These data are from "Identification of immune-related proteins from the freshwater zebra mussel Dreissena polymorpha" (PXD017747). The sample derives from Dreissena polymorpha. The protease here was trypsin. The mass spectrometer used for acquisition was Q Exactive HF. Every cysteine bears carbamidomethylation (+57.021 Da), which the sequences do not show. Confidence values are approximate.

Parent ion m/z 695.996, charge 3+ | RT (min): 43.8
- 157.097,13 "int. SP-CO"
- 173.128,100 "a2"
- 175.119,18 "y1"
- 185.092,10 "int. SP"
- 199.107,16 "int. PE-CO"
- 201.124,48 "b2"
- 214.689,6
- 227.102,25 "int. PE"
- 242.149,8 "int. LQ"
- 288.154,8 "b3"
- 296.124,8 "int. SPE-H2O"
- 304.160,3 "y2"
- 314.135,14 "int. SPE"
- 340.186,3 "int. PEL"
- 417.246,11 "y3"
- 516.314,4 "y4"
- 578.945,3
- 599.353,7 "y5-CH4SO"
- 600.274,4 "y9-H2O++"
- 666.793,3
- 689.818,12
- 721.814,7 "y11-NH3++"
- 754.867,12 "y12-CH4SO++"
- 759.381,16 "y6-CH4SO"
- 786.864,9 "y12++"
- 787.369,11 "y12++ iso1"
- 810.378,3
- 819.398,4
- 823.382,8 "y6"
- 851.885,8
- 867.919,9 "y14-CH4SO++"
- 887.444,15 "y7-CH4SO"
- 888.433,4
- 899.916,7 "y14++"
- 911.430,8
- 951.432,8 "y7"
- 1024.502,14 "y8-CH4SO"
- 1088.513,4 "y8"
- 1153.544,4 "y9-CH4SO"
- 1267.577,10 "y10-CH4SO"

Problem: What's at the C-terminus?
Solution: R (arginine).

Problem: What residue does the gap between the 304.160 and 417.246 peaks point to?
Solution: The spacing comes out at 113.086. That corresponds to leucine or isoleucine (L/I), residue mass 113.084.

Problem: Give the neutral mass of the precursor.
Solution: 2084.966 Da, found by subtracting 1.00728 from the m/z and multiplying the difference by 3.

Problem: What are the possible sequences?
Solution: SLSPELQNEHQCM[Oxidation]VLER
Match probability: 0.99
Not ruled out: none close

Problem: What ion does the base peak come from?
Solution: The signal at m/z 173.128 corresponds to a2, namely the first 2 residues (SL), charge 1+, minus CO.

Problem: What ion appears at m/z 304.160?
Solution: Ion: y2. m/z: 304.160. Corresponds to the last 2 residues (ER), charge 1+.

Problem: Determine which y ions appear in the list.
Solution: y1, y2, y3, y4, y6, y7, y8, y12 and y14.